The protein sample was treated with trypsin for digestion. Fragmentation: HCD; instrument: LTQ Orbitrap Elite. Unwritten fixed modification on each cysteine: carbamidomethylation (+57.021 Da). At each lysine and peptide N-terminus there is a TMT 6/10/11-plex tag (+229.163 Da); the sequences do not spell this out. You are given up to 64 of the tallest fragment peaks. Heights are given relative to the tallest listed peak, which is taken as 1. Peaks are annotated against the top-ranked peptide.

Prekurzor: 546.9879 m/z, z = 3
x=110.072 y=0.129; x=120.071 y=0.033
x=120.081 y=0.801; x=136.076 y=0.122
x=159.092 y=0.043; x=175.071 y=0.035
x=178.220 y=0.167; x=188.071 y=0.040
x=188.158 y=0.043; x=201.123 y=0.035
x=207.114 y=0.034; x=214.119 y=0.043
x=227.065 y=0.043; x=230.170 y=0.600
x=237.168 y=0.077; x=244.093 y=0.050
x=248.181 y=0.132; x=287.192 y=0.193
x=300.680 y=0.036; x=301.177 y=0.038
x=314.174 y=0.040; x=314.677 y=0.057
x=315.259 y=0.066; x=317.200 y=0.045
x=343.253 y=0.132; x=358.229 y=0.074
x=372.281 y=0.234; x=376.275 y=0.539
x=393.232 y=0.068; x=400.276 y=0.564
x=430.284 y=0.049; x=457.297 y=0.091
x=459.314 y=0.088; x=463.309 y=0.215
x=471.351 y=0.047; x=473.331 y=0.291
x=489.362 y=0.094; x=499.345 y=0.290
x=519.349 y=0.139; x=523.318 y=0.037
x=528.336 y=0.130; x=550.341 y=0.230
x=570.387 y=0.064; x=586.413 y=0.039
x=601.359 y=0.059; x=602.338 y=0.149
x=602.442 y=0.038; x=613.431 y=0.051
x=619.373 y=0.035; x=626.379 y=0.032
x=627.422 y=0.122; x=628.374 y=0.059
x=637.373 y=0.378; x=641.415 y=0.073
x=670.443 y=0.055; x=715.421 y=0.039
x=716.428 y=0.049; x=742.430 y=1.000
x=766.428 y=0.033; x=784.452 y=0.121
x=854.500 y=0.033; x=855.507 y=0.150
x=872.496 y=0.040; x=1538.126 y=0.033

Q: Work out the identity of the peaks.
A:
m/z 376.275: y1 +K
m/z 463.309: y2 +S
m/z 550.341: y3 +S
m/z 637.373: y4 +S
m/z 343.253: b1 +L
m/z 400.276: b2 +G
m/z 499.345: b3 +V
m/z 742.430: b5 +QD
m/z 855.507: b6 +L
m/z 766.428: y5-H2O
m/z 315.259: a1
m/z 372.281: a2
m/z 471.351: a3
m/z 175.071: int. SS
m/z 244.093: int. QD
m/z 120.081: immonium F
m/z 230.170: tag ion

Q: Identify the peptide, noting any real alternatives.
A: LGVQDLFSSSK (firm)

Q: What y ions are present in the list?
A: y1, y2, y3 and y4.

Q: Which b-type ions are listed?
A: b1, b2, b3, b5 and b6.